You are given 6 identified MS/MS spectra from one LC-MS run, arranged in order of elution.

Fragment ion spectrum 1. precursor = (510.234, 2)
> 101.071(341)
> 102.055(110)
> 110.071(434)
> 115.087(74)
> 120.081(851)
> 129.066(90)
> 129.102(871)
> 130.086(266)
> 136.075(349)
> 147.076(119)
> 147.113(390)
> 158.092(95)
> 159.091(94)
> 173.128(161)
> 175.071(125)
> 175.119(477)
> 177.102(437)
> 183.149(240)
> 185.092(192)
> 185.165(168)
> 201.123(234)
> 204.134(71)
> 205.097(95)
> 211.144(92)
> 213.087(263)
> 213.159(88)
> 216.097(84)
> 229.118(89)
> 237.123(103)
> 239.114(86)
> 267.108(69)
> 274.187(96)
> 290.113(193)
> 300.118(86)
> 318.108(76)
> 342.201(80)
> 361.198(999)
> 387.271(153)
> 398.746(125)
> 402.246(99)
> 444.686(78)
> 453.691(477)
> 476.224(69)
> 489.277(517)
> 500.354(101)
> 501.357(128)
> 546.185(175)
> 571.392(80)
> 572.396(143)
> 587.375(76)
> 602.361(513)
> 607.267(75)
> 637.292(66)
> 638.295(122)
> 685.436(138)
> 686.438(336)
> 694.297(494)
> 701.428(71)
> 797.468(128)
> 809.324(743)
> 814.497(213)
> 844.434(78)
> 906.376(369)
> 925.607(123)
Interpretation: LPDSMDWR
Chance of being right: 0.99
Other possibilities: nothing close
Measured neutral mass: 1018.453 Da
Annotated peaks:
> 101.071(341) ?
> 102.055(110) ?
> 110.071(434) ?
> 115.087(74) ?
> 120.081(851) ?
> 129.066(90) ?
> 129.102(871) ?
> 130.086(266) ?
> 136.075(349) ?
> 147.076(119) ?
> 147.113(390) ?
> 158.092(95) y1-NH3
> 159.091(94) immonium W
> 173.128(161) ?
> 175.071(125) ?
> 175.119(477) y1
> 177.102(437) ?
> 183.149(240) a2
> 185.092(192) ?
> 185.165(168) ?
> 201.123(234) ?
> 204.134(71) ?
> 205.097(95) ?
> 211.144(92) b2
> 213.087(263) ?
> 213.159(88) ?
> 216.097(84) ?
> 229.118(89) ?
> 237.123(103) ?
> 239.114(86) ?
> 267.108(69) ?
> 274.187(96) ?
> 290.113(193) ?
> 300.118(86) int. PDS
> 318.108(76) ?
> 342.201(80) ?
> 361.198(999) y2
> 387.271(153) ?
> 398.746(125) ?
> 402.246(99) ?
> 444.686(78) y7-H2O 2+
> 453.691(477) y7 2+
> 476.224(69) y3
> 489.277(517) ?
> 500.354(101) ?
> 501.357(128) ?
> 546.185(175) int. PDSMD
> 571.392(80) ?
> 572.396(143) ?
> 587.375(76) ?
> 602.361(513) ?
> 607.267(75) y4
> 637.292(66) ?
> 638.295(122) ?
> 685.436(138) ?
> 686.438(336) ?
> 694.297(494) y5
> 701.428(71) ?
> 797.468(128) ?
> 809.324(743) y6
> 814.497(213) ?
> 844.434(78) ?
> 906.376(369) y7
> 925.607(123) ?

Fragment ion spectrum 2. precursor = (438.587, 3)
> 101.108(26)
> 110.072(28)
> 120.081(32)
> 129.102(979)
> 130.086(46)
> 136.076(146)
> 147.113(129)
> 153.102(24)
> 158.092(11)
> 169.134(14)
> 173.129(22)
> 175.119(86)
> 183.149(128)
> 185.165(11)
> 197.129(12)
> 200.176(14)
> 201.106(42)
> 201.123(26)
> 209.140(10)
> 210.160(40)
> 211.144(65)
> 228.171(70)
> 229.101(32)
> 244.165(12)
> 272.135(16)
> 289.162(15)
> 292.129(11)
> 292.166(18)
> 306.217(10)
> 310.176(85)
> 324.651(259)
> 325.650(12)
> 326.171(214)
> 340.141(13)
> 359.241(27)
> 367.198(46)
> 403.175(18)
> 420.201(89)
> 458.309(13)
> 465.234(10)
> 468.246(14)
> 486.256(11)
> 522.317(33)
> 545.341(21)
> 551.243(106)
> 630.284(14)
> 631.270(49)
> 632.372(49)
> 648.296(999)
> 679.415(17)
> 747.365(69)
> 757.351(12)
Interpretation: VTVDAPVSSVALR
Chance of being right: 0.90
Other possibilities: nothing close
Measured neutral mass: 1312.739 Da
Annotated peaks:
> 101.108(26) ?
> 110.072(28) ?
> 120.081(32) ?
> 129.102(979) ?
> 130.086(46) ?
> 136.076(146) ?
> 147.113(129) ?
> 153.102(24) ?
> 158.092(11) y1-NH3
> 169.134(14) ?
> 173.129(22) a2
> 175.119(86) y1
> 183.149(128) ?
> 185.165(11) ?
> 197.129(12) ?
> 200.176(14) ?
> 201.106(42) ?
> 201.123(26) b2
> 209.140(10) ?
> 210.160(40) ?
> 211.144(65) ?
> 228.171(70) ?
> 229.101(32) ?
> 244.165(12) ?
> 272.135(16) ?
> 289.162(15) ?
> 292.129(11) ?
> 292.166(18) ?
> 306.217(10) ?
> 310.176(85) ?
> 324.651(259) ?
> 325.650(12) ?
> 326.171(214) ?
> 340.141(13) ?
> 359.241(27) y3
> 367.198(46) ?
> 403.175(18) ?
> 420.201(89) ?
> 458.309(13) y4
> 465.234(10) ?
> 468.246(14) b5-H2O
> 486.256(11) b5
> 522.317(33) ?
> 545.341(21) y5
> 551.243(106) ?
> 630.284(14) ?
> 631.270(49) ?
> 632.372(49) y6
> 648.296(999) ?
> 679.415(17) ?
> 747.365(69) ?
> 757.351(12) ?

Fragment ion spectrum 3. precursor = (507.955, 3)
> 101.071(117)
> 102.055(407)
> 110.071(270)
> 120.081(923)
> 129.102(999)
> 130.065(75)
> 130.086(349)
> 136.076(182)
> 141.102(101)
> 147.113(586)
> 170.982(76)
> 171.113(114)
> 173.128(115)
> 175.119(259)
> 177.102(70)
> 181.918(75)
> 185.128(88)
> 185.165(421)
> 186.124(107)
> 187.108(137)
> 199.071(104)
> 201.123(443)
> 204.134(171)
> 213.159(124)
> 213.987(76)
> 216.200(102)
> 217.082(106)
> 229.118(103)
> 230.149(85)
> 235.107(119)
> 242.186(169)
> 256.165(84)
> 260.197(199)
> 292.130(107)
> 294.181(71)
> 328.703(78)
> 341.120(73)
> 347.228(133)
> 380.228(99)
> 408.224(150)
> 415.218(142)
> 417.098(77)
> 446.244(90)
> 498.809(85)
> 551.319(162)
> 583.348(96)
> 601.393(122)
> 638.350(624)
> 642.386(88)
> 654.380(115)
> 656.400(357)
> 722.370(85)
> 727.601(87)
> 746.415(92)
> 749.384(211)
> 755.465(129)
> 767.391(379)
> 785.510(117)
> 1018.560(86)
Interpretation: IKVLSDVESGFSLK
Chance of being right: 0.99
Other possibilities: nothing close
Measured neutral mass: 1520.843 Da
Annotated peaks:
> 101.071(117) ?
> 102.055(407) immonium E
> 110.071(270) ?
> 120.081(923) immonium F
> 129.102(999) y1-H2O
> 130.065(75) ?
> 130.086(349) y1-NH3
> 136.076(182) ?
> 141.102(101) ?
> 147.113(586) y1
> 170.982(76) ?
> 171.113(114) ?
> 173.128(115) ?
> 175.119(259) ?
> 177.102(70) ?
> 181.918(75) ?
> 185.128(88) ?
> 185.165(421) ?
> 186.124(107) ?
> 187.108(137) ?
> 199.071(104) ?
> 201.123(443) ?
> 204.134(171) ?
> 213.159(124) ?
> 213.987(76) ?
> 216.200(102) ?
> 217.082(106) ?
> 229.118(103) ?
> 230.149(85) ?
> 235.107(119) ?
> 242.186(169) b2
> 256.165(84) ?
> 260.197(199) y2
> 292.130(107) int. SGF
> 294.181(71) ?
> 328.703(78) b6 2+
> 341.120(73) ?
> 347.228(133) y3
> 380.228(99) ?
> 408.224(150) ?
> 415.218(142) int. VLSD
> 417.098(77) ?
> 446.244(90) ?
> 498.809(85) ?
> 551.319(162) y5
> 583.348(96) ?
> 601.393(122) ?
> 638.350(624) y6
> 642.386(88) ?
> 654.380(115) ?
> 656.400(357) b6
> 722.370(85) ?
> 727.601(87) ?
> 746.415(92) ?
> 749.384(211) y7-H2O
> 755.465(129) b7
> 767.391(379) y7
> 785.510(117) ?
> 1018.560(86) ?

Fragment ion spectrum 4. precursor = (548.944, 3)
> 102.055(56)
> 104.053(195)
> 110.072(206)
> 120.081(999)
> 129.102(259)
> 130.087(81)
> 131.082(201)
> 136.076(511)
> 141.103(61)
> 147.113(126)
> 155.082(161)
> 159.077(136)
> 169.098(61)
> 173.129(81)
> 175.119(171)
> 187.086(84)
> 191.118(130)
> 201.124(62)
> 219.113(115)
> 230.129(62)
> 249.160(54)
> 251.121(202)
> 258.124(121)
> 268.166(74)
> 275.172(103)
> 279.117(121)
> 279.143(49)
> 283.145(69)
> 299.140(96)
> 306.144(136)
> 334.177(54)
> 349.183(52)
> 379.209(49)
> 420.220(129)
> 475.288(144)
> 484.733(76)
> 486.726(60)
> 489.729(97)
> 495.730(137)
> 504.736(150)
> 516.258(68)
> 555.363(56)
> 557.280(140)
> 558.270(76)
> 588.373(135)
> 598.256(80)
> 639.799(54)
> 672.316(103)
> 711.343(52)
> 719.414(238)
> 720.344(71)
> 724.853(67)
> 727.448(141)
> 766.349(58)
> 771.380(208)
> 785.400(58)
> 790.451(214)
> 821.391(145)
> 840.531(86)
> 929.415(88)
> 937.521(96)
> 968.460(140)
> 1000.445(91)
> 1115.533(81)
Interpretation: VPGLYFFTYHASSR
Chance of being right: 0.99
Other possibilities: nothing close
Measured neutral mass: 1643.810 Da
Annotated peaks:
> 102.055(56) ?
> 104.053(195) ?
> 110.072(206) immonium H
> 120.081(999) immonium F
> 129.102(259) ?
> 130.087(81) ?
> 131.082(201) ?
> 136.076(511) immonium Y
> 141.103(61) ?
> 147.113(126) ?
> 155.082(161) ?
> 159.077(136) ?
> 169.098(61) ?
> 173.129(81) ?
> 175.119(171) y1
> 187.086(84) ?
> 191.118(130) ?
> 201.124(62) ?
> 219.113(115) ?
> 230.129(62) ?
> 249.160(54) ?
> 251.121(202) ?
> 258.124(121) ?
> 268.166(74) int. PGL
> 275.172(103) ?
> 279.117(121) ?
> 279.143(49) y5 2+
> 283.145(69) ?
> 299.140(96) ?
> 306.144(136) ?
> 334.177(54) int. GLY
> 349.183(52) y3
> 379.209(49) ?
> 420.220(129) y4
> 475.288(144) ?
> 484.733(76) y8 2+
> 486.726(60) ?
> 489.729(97) ?
> 495.730(137) ?
> 504.736(150) ?
> 516.258(68) ?
> 555.363(56) ?
> 557.280(140) y5
> 558.270(76) y9 2+
> 588.373(135) ?
> 598.256(80) ?
> 639.799(54) y10 2+
> 672.316(103) ?
> 711.343(52) ?
> 719.414(238) ?
> 720.344(71) y6
> 724.853(67) y12 2+
> 727.448(141) ?
> 766.349(58) ?
> 771.380(208) ?
> 785.400(58) ?
> 790.451(214) ?
> 821.391(145) y7
> 840.531(86) ?
> 929.415(88) ?
> 937.521(96) ?
> 968.460(140) y8
> 1000.445(91) ?
> 1115.533(81) y9

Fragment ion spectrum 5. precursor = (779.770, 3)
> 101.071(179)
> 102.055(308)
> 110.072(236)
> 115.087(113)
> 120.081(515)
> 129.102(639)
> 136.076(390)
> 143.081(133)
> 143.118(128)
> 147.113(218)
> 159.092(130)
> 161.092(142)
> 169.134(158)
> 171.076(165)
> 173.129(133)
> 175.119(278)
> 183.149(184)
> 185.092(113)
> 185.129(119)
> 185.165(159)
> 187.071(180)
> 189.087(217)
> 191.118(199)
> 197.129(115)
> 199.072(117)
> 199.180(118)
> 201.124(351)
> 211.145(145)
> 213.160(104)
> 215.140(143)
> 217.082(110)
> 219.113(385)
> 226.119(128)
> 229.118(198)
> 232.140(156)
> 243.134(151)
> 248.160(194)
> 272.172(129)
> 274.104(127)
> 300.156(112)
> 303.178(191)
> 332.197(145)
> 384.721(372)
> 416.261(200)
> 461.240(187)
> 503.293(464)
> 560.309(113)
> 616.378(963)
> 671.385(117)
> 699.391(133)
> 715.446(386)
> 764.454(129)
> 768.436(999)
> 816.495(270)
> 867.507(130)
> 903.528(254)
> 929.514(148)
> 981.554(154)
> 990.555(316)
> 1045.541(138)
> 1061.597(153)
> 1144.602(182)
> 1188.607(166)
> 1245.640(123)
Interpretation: GEINFKDIQVIVNVPPTVQAR
Chance of being right: 0.90
Other possibilities: nothing close
Measured neutral mass: 2336.288 Da
Annotated peaks:
> 101.071(179) immonium Q
> 102.055(308) immonium E
> 110.072(236) ?
> 115.087(113) ?
> 120.081(515) immonium F
> 129.102(639) ?
> 136.076(390) ?
> 143.081(133) ?
> 143.118(128) ?
> 147.113(218) ?
> 159.092(130) ?
> 161.092(142) ?
> 169.134(158) ?
> 171.076(165) ?
> 173.129(133) ?
> 175.119(278) y1
> 183.149(184) ?
> 185.092(113) ?
> 185.129(119) ?
> 185.165(159) ?
> 187.071(180) b2
> 189.087(217) ?
> 191.118(199) ?
> 197.129(115) ?
> 199.072(117) ?
> 199.180(118) ?
> 201.124(351) ?
> 211.145(145) ?
> 213.160(104) ?
> 215.140(143) ?
> 217.082(110) ?
> 219.113(385) ?
> 226.119(128) ?
> 229.118(198) ?
> 232.140(156) ?
> 243.134(151) ?
> 248.160(194) ?
> 272.172(129) ?
> 274.104(127) ?
> 300.156(112) b3
> 303.178(191) ?
> 332.197(145) ?
> 384.721(372) y7 2+
> 416.261(200) ?
> 461.240(187) ?
> 503.293(464) ?
> 560.309(113) ?
> 616.378(963) ?
> 671.385(117) y6
> 699.391(133) ?
> 715.446(386) ?
> 764.454(129) ?
> 768.436(999) y7
> 816.495(270) ?
> 867.507(130) y8
> 903.528(254) ?
> 929.514(148) ?
> 981.554(154) y9
> 990.555(316) ?
> 1045.541(138) b9
> 1061.597(153) ?
> 1144.602(182) b10
> 1188.607(166) ?
> 1245.640(123) ?

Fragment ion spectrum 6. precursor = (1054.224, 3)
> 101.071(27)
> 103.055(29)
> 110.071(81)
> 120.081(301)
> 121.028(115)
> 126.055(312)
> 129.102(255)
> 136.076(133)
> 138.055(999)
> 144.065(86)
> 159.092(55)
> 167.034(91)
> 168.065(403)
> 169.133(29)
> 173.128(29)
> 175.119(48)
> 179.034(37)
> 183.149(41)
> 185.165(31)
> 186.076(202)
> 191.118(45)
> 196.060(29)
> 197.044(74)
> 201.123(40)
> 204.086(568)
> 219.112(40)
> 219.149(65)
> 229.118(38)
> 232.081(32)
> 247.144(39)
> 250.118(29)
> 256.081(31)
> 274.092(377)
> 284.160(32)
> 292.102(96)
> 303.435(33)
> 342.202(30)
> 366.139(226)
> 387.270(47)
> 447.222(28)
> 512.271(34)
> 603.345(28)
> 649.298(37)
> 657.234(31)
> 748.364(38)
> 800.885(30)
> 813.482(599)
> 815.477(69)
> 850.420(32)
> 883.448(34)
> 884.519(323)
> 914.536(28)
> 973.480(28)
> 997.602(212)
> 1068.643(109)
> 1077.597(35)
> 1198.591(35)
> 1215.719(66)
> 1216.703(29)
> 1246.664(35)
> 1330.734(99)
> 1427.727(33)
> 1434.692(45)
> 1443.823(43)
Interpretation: VFSDWLESVKENPSVIDFALAPITDLVR
Chance of being right: 0.99
Other possibilities: nothing close
Measured neutral mass: 3159.650 Da
Annotated peaks:
> 101.071(27) ?
> 103.055(29) ?
> 110.071(81) ?
> 120.081(301) immonium F
> 121.028(115) ?
> 126.055(312) ?
> 129.102(255) ?
> 136.076(133) ?
> 138.055(999) ?
> 144.065(86) ?
> 159.092(55) immonium W
> 167.034(91) ?
> 168.065(403) ?
> 169.133(29) ?
> 173.128(29) ?
> 175.119(48) y1
> 179.034(37) ?
> 183.149(41) ?
> 185.165(31) ?
> 186.076(202) ?
> 191.118(45) ?
> 196.060(29) ?
> 197.044(74) ?
> 201.123(40) ?
> 204.086(568) ?
> 219.112(40) ?
> 219.149(65) a2
> 229.118(38) ?
> 232.081(32) ?
> 247.144(39) b2
> 250.118(29) ?
> 256.081(31) ?
> 274.092(377) ?
> 284.160(32) int. PSV
> 292.102(96) ?
> 303.435(33) ?
> 342.202(30) ?
> 366.139(226) ?
> 387.270(47) y3
> 447.222(28) int. IDFA
> 512.271(34) int. PSVID
> 603.345(28) y5
> 649.298(37) ?
> 657.234(31) ?
> 748.364(38) b6
> 800.885(30) b14-H2O 2+
> 813.482(599) y7
> 815.477(69) ?
> 850.420(32) b15-H2O 2+
> 883.448(34) ?
> 884.519(323) y8
> 914.536(28) ?
> 973.480(28) b17 2+
> 997.602(212) y9
> 1068.643(109) y10
> 1077.597(35) ?
> 1198.591(35) ?
> 1215.719(66) y11
> 1216.703(29) ?
> 1246.664(35) ?
> 1330.734(99) y12
> 1427.727(33) ?
> 1434.692(45) b12
> 1443.823(43) y13

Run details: The protein sample was treated with trypsin for digestion. These spectra were measured on Q Exactive HF-X.